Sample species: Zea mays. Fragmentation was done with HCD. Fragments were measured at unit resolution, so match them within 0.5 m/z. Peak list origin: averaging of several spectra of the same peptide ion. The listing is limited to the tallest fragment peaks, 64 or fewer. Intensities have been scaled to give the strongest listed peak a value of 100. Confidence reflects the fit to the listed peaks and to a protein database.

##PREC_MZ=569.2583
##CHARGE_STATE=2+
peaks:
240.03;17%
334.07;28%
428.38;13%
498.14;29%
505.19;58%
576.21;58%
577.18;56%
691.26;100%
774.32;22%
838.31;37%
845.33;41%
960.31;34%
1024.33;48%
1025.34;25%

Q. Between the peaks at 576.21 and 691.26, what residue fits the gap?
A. That is a gap of 115.05, so it matches aspartate (D) (residue mass 115.03).

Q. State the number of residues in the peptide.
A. 11 residues.

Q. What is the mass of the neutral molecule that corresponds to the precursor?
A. Using (m/z − 1.00728) × 2, the mass is 1136.502 Da.

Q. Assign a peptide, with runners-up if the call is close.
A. LDAM[Oxidation]DAGTAEK, 99%

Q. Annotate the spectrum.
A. 505.19 y5, 576.21 y6, 691.26 y7, 838.31 y8, 1024.33 y10, 1025.34 y10 13C

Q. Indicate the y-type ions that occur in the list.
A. y5, y6, y7, y8 and y10.

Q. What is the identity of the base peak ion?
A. m/z 691.26 is due to y7, that is, the last 7 residues (DAGTAEK), charge 1+.